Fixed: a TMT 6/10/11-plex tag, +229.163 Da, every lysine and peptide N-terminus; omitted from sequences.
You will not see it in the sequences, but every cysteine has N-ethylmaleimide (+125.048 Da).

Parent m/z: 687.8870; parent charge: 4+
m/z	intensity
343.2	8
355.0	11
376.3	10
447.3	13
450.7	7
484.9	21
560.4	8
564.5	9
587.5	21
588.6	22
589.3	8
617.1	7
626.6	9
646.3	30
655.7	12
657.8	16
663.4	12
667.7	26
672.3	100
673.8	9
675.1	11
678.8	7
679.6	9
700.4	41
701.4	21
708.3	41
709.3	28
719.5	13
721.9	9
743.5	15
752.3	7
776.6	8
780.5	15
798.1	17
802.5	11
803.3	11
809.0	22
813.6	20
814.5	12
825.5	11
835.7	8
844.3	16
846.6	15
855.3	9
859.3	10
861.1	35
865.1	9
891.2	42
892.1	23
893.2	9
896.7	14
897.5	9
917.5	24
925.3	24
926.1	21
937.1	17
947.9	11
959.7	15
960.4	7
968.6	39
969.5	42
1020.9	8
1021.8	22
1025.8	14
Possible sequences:
* IPFLLSGTSYKDLM[+15.9949]PHDLAR, probability 99%
Calculated mass: 2747.5086 Da; Mass error: +3.7 ppm; Matched intensity: 31%; Cleavages seen: 10 of 19; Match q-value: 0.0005; Protein match: Trifunctional enzyme subunit beta, mitochondrial (Hadhb, Q99JY0); Residues: 63-82; Protein's organism: Mus musculus; Precursor neutral mass: 2747.519 Da
Peaks accounted for:
mz,ion
708.3,y6
855.3,y7
484.9,y8^2+
802.5,y11^2+
896.7,y13^2+
925.3,y14^2+
617.1,y14^3+
343.2,b1
587.5,b3
700.4,b4
813.6,b5
891.2,b12^2+
947.9,b13^2+
1020.9,b14^2+
968.6,y8 or y15^2+
701.4,b4 M+1
814.5,b5 M+1

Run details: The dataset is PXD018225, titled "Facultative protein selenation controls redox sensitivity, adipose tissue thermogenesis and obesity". The biological material was derived from Mus musculus. The enzyme used for digestion was trypsin. Data were collected with CID fragmentation on LTQ Orbitrap Velos. Expect fragment mass errors of up to 0.5 m/z.